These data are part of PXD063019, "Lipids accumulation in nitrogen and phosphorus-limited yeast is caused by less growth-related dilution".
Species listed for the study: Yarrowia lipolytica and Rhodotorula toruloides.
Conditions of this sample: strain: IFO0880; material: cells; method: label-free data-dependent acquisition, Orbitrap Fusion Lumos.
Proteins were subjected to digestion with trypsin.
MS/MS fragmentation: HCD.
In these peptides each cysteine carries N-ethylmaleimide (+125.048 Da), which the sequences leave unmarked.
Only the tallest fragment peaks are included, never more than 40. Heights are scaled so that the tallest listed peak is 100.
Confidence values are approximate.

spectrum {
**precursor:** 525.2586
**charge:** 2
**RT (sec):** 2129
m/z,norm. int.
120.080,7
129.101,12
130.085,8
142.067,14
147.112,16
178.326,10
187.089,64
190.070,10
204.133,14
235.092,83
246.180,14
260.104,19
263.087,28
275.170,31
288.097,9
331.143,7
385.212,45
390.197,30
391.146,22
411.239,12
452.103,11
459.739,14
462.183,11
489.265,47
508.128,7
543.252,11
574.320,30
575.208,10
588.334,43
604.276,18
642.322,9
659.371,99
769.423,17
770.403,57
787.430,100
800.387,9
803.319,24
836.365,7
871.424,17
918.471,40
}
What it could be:
#1 MMQAVVDAGK, 0.99
PTMs: none
Elemental formula: C43H76N12O14S2
Cleavages seen: 9 of 9
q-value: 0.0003
Species: Rhodotorula toruloides
Precursor neutral mass: 1048.503 Da
Residues whose order the peaks leave open: none
Labelled peaks: 787.430 [y(8)+]; 659.371 [y(7)+]; 235.092 [a(2)+]; 770.403 [y(8)-NH3+]; 489.265 [y(5)+]; 385.212 [y(8)-H2O++]; 588.334 [y(6)+]; 918.471 [y(9)+]; 275.170 [y(3)+]; 390.197 [y(4)+]; 263.087 [b(2)+]; 391.146 [b(3)+]; 260.104 [internal MQ]; 769.423 [y(8)-H2O+]; 147.112 [y(1)+]; 204.133 [y(2)+]; 459.739 [y(9)++]; 129.101 [y(1)-H2O+]; 462.183 [b(4)+]; 130.085 [y(1)-NH3+]; 331.143 [internal MQA]